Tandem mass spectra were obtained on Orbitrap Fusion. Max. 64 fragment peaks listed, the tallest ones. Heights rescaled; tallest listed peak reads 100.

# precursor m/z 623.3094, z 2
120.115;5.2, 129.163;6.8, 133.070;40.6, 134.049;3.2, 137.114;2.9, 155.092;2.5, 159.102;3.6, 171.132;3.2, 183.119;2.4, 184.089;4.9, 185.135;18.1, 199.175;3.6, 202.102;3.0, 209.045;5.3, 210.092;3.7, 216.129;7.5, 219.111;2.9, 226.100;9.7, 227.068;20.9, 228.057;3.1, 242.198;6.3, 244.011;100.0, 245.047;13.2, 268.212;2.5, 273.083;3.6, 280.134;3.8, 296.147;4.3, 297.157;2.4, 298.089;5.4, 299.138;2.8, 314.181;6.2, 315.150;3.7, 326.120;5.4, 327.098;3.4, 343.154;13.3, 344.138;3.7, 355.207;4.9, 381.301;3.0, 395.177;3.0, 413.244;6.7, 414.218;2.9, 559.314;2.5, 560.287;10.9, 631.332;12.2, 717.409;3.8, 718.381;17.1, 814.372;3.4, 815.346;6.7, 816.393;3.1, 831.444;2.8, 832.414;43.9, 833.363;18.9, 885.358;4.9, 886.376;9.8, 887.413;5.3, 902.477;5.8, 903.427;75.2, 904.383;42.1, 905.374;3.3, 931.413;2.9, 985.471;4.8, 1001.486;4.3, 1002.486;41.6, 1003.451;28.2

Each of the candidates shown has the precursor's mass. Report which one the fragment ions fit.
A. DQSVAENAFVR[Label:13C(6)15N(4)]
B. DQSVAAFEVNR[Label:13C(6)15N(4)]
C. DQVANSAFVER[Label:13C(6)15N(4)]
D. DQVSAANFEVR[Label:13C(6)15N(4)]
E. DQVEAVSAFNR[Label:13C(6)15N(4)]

C (DQVANSAFVER[Label:13C(6)15N(4)]). How many b and y ions match? 3 for A, 2 for B, 10 for C, 7 for D and 3 for E.

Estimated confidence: 99%
Annotated peaks: {"y2": 314.181, "y3": 413.244, "y4": 560.287, "y5": 631.332, "y6": 718.381, "y7": 832.414, "y8": 903.427, "y9": 1002.486, "b3": 343.154, "b8": 833.363, "y2-H2O": 296.147, "y7-H2O": 814.372, "y9-NH3": 985.471, "b2-NH3": 227.068, "b3-NH3": 326.120, "b8-H2O": 815.346, "a3": 315.150}